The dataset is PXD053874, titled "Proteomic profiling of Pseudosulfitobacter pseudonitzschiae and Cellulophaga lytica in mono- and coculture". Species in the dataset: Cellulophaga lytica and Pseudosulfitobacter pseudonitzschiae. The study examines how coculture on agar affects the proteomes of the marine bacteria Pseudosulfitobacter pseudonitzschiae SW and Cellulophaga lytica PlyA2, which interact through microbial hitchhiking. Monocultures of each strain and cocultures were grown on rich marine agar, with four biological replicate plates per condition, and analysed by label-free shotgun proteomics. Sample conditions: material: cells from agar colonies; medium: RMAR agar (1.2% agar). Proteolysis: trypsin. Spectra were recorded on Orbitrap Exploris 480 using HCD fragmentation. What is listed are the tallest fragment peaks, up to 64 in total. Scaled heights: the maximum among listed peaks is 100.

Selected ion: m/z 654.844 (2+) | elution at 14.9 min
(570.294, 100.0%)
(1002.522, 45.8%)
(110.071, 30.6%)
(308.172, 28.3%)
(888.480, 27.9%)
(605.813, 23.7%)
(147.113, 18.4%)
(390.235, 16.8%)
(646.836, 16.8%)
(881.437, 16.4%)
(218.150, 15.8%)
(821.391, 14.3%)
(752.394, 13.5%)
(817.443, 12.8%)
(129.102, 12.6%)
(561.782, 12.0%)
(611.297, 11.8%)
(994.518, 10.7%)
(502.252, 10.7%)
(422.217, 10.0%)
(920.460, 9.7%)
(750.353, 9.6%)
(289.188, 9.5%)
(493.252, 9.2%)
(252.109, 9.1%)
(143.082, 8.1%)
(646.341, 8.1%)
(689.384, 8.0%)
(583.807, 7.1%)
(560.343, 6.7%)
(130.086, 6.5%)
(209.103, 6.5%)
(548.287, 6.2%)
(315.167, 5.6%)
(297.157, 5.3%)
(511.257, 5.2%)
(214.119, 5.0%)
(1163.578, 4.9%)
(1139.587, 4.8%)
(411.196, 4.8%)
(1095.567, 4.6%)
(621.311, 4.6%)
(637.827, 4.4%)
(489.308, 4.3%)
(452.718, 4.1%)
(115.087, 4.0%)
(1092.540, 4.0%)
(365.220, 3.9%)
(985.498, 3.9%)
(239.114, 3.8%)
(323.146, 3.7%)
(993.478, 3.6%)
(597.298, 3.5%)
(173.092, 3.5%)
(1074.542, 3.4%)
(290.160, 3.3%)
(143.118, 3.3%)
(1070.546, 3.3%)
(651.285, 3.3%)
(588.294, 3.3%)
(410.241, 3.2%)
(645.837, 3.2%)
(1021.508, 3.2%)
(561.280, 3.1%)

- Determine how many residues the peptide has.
  It has 13 residues.

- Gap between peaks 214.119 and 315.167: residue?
  A gap of 101.048 fits threonine (T), residue mass 101.048.

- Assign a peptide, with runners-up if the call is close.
  AAATLEGSKDFAK
Confidence: very high

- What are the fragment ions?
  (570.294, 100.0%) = none
(1002.522, 45.8%) = none
(110.071, 30.6%) = none
(308.172, 28.3%) = none
(888.480, 27.9%) = none
(605.813, 23.7%) = none
(147.113, 18.4%) = y1
(390.235, 16.8%) = none
(646.836, 16.8%) = none
(881.437, 16.4%) = y8
(218.150, 15.8%) = y2
(821.391, 14.3%) = none
(752.394, 13.5%) = y7
(817.443, 12.8%) = none
(129.102, 12.6%) = y1-H2O
(561.782, 12.0%) = none
(611.297, 11.8%) = none
(994.518, 10.7%) = y9
(502.252, 10.7%) = none
(422.217, 10.0%) = none
(920.460, 9.7%) = none
(750.353, 9.6%) = none
(289.188, 9.5%) = none
(493.252, 9.2%) = none
(252.109, 9.1%) = none
(143.082, 8.1%) = b2
(646.341, 8.1%) = none
(689.384, 8.0%) = none
(583.807, 7.1%) = y11²⁺
(560.343, 6.7%) = none
(130.086, 6.5%) = y1-NH3
(209.103, 6.5%) = none
(548.287, 6.2%) = y10²⁺
(315.167, 5.6%) = b4
(297.157, 5.3%) = b4-H2O
(511.257, 5.2%) = none
(214.119, 5.0%) = b3
(1163.578, 4.9%) = none
(1139.587, 4.8%) = none
(411.196, 4.8%) = none
(1095.567, 4.6%) = y10
(621.311, 4.6%) = none
(637.827, 4.4%) = none
(489.308, 4.3%) = none
(452.718, 4.1%) = none
(115.087, 4.0%) = a2
(1092.540, 4.0%) = none
(365.220, 3.9%) = y3
(985.498, 3.9%) = none
(239.114, 3.8%) = none
(323.146, 3.7%) = none
(993.478, 3.6%) = none
(597.298, 3.5%) = none
(173.092, 3.5%) = none
(1074.542, 3.4%) = none
(290.160, 3.3%) = none
(143.118, 3.3%) = none
(1070.546, 3.3%) = none
(651.285, 3.3%) = none
(588.294, 3.3%) = none
(410.241, 3.2%) = b5-H2O
(645.837, 3.2%) = parent-H2O²⁺
(1021.508, 3.2%) = none
(561.280, 3.1%) = none

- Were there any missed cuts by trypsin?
  No cut occurred after K9, so the count is 1.

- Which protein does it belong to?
  Phosphoribosylamine--glycine ligase (purD, F0RHE9, Cellulophaga lytica), residues 99 to 111.

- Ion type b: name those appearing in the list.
  b2, b3 and b4.

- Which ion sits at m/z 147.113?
  m/z 147.113 represents y1, namely the last residue (K), charge 1+.